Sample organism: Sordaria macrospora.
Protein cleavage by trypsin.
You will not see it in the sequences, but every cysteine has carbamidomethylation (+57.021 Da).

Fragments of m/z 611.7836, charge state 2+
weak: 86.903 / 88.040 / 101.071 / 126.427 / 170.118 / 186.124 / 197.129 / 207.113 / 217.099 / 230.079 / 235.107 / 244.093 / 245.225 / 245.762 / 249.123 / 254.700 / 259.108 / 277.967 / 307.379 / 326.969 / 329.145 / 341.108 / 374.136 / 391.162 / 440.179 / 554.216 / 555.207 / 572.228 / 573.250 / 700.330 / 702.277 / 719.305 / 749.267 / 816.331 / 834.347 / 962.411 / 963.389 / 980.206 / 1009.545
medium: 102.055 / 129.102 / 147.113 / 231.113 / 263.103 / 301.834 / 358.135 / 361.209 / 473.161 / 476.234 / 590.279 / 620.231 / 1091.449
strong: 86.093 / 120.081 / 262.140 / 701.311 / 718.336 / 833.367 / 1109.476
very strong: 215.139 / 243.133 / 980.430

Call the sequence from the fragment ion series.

The neutral mass of the precursor (m/z 611.7836, 2+) is 1221.553 Da.

y series, read from the C-terminus, beginning at water plus a proton (19.018):
y1 147.113: +128.095 = K
y2 262.140: +115.027 = D
y3 361.209: +99.069 = V
y4 476.234: +115.025 = D
y5 590.279: +114.045 = N
y6 718.336: +128.057 = Q
y7 833.367: +115.031 = D
y8 980.430: +147.063 = F
y9 1109.476: +129.046 = E
Difference between MH+ and the last y ion: 113.08 = L/I

With a calculated mass of 1221.551 Da, IEFDQNDVDK is the matched peptide. The steps do not tell L from I, so the letters chosen there are not shown by the ladders.

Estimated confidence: 0.99
Identified fragments:
88.04 → immonium D
101.07 → immonium Q
102.06 → immonium E
120.08 → immonium F
129.10 → y1-H2O
147.11 → y1
215.14 → a2
230.08 → internal ND
235.11 → internal FD-CO
243.13 → b2
244.09 → internal DQ
262.14 → y2
263.10 → internal FD
329.15 → internal NDV
358.14 → internal DQN
361.21 → y3
391.16 → internal FDQ
473.16 → internal DQND
476.23 → y4
573.25 → y5-NH3
590.28 → y5
700.33 → y6-H2O
701.31 → y6-NH3
718.34 → y6
816.33 → y7-NH3
833.37 → y7
962.41 → y8-H2O
980.43 → y8
1109.48 → y9